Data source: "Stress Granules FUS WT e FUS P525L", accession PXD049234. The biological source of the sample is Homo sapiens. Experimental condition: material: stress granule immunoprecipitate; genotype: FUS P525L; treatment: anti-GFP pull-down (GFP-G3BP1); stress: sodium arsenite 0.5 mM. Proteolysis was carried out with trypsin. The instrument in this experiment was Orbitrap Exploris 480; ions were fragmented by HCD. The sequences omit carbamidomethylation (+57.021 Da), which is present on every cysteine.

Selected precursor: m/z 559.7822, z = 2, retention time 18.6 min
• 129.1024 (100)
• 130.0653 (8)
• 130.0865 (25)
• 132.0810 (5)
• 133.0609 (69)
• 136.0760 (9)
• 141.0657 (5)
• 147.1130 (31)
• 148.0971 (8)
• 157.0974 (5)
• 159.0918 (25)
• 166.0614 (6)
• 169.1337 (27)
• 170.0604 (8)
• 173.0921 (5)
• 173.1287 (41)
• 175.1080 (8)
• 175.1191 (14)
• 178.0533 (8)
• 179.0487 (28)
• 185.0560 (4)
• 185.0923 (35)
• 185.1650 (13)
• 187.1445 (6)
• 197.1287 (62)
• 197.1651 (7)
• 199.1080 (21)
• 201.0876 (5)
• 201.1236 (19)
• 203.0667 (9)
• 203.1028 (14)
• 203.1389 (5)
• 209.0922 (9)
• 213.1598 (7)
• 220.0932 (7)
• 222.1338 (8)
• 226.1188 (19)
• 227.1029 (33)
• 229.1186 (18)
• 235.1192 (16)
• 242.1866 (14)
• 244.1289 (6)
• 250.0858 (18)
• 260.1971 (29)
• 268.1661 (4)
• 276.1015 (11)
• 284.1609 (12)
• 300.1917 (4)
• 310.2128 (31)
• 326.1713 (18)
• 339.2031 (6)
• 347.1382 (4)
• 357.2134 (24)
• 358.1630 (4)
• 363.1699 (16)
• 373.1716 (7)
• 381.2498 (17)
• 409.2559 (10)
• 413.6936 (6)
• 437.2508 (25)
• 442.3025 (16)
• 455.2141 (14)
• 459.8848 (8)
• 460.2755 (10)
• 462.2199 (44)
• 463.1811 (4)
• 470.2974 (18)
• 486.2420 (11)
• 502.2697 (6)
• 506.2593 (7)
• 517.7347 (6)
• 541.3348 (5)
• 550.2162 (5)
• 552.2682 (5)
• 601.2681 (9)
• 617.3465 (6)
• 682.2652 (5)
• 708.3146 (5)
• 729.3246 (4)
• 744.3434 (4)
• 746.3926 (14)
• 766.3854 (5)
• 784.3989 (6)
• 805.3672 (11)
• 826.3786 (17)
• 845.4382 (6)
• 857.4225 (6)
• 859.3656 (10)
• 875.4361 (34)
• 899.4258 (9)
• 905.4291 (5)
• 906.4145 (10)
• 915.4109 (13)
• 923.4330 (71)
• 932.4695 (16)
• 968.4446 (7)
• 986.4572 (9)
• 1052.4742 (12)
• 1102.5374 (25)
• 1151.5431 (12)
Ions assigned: y1 at 147.11 | y2 at 260.20 | y5 at 617.35 | y6 at 746.39 | y7 at 875.44 | y8++ at 502.27 | b2 at 244.13 | b3 at 373.17 | b6 at 744.34 | b7 at 859.37 | y1-H2O at 129.10 | y1-NH3 at 130.09 | y2-H2O at 242.19 | y3-H2O at 357.21 | y7-H2O at 857.42 | b2-H2O at 226.12 | b2-NH3 at 227.10
What it could be: {"DKEELEDLK": "high, 99%"}
Modified residues: none | Elemental formula: C47H79N11O20 | Calculated monoisotopic mass: 1117.5503 Da | Backbone bonds with an ion: 7 of 8 | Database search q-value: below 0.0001 | From protein: A-kinase anchor protein 9 (AKAP9, Q99996) | Location: 3238-3246 | Organism: Homo sapiens
Looks chimeric with: TTVPEVEPPQDSHSR, charge 3, m/z 560.27; its peaks: y1 at 175.12 | b2 at 203.10 | y4 at 486.24 | y5 at 601.27 | y6 at 729.32 | y7 at 826.38 | y8 at 923.43 | y9 at 1052.47 | y10 at 1151.54